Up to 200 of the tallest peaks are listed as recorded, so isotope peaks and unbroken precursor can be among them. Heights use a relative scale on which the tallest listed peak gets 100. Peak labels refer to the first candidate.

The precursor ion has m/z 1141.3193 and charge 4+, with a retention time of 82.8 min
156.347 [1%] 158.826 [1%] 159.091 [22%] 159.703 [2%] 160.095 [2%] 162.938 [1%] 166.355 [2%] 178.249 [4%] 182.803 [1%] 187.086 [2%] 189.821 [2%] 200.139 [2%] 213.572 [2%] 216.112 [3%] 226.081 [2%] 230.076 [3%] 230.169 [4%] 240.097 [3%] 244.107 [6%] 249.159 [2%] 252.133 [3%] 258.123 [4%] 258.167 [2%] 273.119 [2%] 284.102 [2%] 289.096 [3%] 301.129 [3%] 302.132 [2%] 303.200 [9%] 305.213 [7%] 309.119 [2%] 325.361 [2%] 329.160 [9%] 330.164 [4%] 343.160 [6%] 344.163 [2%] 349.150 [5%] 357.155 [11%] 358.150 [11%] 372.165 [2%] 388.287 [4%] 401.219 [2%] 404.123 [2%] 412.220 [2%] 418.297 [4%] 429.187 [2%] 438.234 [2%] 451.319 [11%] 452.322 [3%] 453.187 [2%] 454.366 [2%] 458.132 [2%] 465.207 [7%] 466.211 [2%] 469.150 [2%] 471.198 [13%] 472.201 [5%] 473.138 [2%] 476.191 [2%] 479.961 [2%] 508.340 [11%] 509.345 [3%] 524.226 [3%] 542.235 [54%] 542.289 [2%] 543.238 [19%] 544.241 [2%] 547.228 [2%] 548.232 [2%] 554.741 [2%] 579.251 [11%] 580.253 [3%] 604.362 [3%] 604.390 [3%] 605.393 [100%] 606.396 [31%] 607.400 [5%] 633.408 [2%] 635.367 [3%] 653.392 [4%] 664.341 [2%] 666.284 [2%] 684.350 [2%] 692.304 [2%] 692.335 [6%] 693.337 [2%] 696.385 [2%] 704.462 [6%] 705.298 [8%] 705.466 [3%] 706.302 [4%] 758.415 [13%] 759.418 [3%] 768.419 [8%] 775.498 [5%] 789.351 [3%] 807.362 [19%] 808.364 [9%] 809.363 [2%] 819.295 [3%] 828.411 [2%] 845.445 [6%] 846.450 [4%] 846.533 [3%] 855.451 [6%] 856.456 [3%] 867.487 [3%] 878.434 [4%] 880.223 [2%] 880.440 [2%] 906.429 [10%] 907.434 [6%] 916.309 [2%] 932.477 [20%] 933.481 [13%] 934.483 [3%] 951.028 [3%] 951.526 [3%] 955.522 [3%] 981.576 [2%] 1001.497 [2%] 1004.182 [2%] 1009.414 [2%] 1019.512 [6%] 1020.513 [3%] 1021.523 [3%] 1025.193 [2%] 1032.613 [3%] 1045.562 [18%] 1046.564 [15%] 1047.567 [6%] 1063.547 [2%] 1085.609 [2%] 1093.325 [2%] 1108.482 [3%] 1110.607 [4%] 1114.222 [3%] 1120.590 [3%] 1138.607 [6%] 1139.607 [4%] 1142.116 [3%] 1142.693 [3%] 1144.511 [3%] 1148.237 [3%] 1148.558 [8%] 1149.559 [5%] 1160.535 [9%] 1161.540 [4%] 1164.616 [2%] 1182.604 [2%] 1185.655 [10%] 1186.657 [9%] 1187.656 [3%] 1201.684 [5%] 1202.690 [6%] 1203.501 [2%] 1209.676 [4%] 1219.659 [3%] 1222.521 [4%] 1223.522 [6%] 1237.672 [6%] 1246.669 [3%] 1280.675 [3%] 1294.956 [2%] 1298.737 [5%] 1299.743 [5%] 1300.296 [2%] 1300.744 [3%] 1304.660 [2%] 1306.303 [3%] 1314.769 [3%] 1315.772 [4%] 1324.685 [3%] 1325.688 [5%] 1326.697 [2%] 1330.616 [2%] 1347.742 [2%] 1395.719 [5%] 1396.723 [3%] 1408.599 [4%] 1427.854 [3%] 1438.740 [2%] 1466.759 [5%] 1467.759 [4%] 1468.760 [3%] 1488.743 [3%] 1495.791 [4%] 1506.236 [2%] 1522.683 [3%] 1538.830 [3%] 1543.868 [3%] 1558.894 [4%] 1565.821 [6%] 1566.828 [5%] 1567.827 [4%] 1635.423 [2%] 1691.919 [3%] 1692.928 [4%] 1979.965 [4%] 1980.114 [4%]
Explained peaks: 605.39 [y3] | 542.24 [b5] | 606.40 [y3 M+1] | 159.09 [W immonium] | 543.24 [b5 M+1] | 471.20 [b4] | 508.34 [y2] | 357.16 [b3] | 451.32 [y1] | 358.15 [int(GWN)] | 303.20 [y3^2] | 329.16 [a3] | 1160.54 [b10] | 768.42 [int(GYK(+304.21)D)] | 705.30 [b6] | 305.21 [tag ion] | 244.11 [int(GW)] | 1202.69 [y9-NH3 M+1] | 704.46 [y4] | 343.16 [int(IDN)] | 775.50 [y5] | 1298.74 [y10-NH3] | 1299.74 [y10-NH3 M+1] | 349.15 [int(NAY)] | 1201.68 [y9-NH3] | 472.20 [b4 M+1] | 607.40 [y3 M+2] | 1161.54 [b10 M+1] | 1315.77 [y10] | 258.12 [int(WA)] | 330.16 [a3 M+1] | 653.39 [int(GYK(+304.21))] | 706.30 [b6 M+1] | 289.10 [int(C(+57.02)Q)] | 635.37 [int(K(+304.21)DS)] | 509.35 [y2 M+1] | 705.47 [y4 M+1] | 216.11 [int(GW-CO)] | 230.08 [int(DN)] | 1300.74 [y10-NH3 M+2] | 1032.61 [y7] | 301.13 [int(WN)] | 846.53 [y6] | 452.32 [y1 M+1] | 524.23 [b5-H2O] | 453.19 [b4-H2O] | 1085.61 [y15^2] | 429.19 [int(GWNA)] | 372.17 [int(WNA)] | 160.10 [W immonium M+1] | 344.16 [int(IDN) M+1] | 544.24 [b5 M+2] | 404.12 [int(C(+57.02)QD)]
Match: (+42.01)-AGWNAYIDNLMADGTC(+57.02)QDAAIVGYK(+304.21)DSPSVWAAVPGK(+304.21)
Posterior probability: 90%
Modifications: acetylation on the N-terminus, carbamidomethylation on C16, a TMTpro tag on K25 and a TMTpro tag on K37; Formula: C191[13C]14H311N47[15N]4O62S2; Explained intensity: 46%; Bonds covered: 14 of 36; Precursor neutral mass: 4561.248 Da

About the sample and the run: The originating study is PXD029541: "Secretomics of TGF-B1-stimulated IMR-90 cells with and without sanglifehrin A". organism=Homo sapiens. Sample details: strain: IMR-90; material: lung fibroblast culture supernatant (secretome); method: TMT multiplexed, Orbitrap Fusion Lumos; extract: tryptic peptides. The peptides result from digestion with trypsin.